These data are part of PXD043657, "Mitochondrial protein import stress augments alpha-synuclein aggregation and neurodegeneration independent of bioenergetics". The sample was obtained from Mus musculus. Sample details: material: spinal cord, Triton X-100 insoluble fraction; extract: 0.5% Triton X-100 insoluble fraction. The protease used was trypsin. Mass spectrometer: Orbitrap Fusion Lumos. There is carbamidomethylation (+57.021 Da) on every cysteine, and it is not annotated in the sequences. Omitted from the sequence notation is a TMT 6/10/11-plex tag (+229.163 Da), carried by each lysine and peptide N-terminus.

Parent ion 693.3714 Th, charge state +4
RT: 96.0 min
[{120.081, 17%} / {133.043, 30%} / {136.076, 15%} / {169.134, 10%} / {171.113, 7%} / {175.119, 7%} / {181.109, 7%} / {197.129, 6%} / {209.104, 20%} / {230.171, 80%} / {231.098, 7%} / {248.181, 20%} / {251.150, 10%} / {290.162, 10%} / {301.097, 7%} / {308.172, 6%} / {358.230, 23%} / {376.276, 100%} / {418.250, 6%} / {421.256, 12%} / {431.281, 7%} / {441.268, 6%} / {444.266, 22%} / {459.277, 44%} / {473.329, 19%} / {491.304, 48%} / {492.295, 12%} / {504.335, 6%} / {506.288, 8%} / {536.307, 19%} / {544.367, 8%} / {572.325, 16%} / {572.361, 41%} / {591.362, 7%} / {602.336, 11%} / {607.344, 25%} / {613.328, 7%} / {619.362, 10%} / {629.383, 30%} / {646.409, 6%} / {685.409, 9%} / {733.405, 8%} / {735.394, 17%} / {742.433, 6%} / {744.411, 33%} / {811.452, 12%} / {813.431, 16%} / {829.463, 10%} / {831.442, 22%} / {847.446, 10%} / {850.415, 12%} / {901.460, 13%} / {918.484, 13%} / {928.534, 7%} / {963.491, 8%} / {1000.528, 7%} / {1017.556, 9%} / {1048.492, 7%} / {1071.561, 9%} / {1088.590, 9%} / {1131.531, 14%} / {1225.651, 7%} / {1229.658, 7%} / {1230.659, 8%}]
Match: QTIGN[Deamidated]SCGTIGLIHAVANNQDK - near certain
Elemental formula: C111[13C]8H198N32[15N]2O39S | Precursor mass error: +2.9 ppm | Share of listed intensity explained: 66% | Backbone bonds with an ion: 16 of 21 | From protein: Ubiquitin carboxyl-terminal hydrolase isozyme L1 (Uchl1, Q9R0P9) | Species: Mus musculus | Neutral mass: 2769.456 Da | Residues whose order the peaks leave open: C7-G8, T9-I13
Peak labels:
ion	m/z
y1	376.28
tag ion	230.17
y2	491.30
b2	459.28
b3	572.36
b5	744.41
C(cam) immonium	133.04
b4	629.38
b1	358.23
b6	831.44
int. HA	209.10
b6-H2O	813.43
b9-H2O	1131.53
y6-NH3	901.46
y6	918.48
int. GLIH	421.26
y3-NH3	602.34
y3	619.36
y5	847.45
int. IH	251.15
y8	1088.59
y7	1017.56
y4	733.41
a3	544.37
y9++	613.33
y7-NH3	1000.53
b8	1048.49
int. IG	171.11
int. HA-CO	181.11
y9	1225.65
a2	431.28
int. HAV	308.17
b2-H2O	441.27